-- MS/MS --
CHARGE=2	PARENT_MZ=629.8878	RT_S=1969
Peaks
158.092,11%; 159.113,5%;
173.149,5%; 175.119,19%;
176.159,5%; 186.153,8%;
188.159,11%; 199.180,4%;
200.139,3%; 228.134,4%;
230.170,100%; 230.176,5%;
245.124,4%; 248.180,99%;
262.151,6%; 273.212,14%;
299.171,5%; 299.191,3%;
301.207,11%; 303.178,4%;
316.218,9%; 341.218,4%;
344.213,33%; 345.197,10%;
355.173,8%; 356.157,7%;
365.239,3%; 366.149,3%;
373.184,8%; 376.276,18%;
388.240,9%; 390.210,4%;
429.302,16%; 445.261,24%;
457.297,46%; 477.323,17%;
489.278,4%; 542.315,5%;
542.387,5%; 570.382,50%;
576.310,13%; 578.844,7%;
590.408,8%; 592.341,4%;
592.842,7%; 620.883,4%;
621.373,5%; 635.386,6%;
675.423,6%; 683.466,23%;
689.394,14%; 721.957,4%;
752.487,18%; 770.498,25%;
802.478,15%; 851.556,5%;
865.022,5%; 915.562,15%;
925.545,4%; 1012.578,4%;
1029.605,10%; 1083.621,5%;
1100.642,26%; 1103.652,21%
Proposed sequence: [TMT6plex]-NLLISVQSR
Certainty: secure, 99%
Not ruled out: none
Elemental formula: C52[13C]4H100N15[15N]O16
Calculated mass: 1257.7608 Da
Intensity explained: 54%
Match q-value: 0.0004
Precursor neutral mass: 1257.761 Da
Fragment annotation: 158.09 [y1-NH3]; 175.12 [y1]; 200.14 [internal-VQ-CO]; 228.13 [internal-VQ]; 230.17 [tag ion]; 245.12 [y2-NH3]; 262.15 [y2]; 316.22 [a1]; 344.21 [b1]; 345.20 [y6²⁺]; 373.18 [y3-NH3]; 390.21 [y3]; 429.30 [a2]; 457.30 [b2]; 489.28 [y4]; 542.39 [a3]; 570.38 [b3]; 576.31 [y5]; 620.88 [prec-H2O²⁺]; 621.37 [prec-NH3²⁺]; 683.47 [b4]; 689.39 [y6]; 752.49 [b5-H2O]; 770.50 [b5]; 802.48 [y7]; 851.56 [b6-H2O]; 915.56 [y8]

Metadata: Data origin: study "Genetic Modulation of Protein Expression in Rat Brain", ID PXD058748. Biological source: Rattus norvegicus. Cleavage enzyme: trypsin. Note that the data were acquired on Orbitrap Fusion with HCD fragmentation.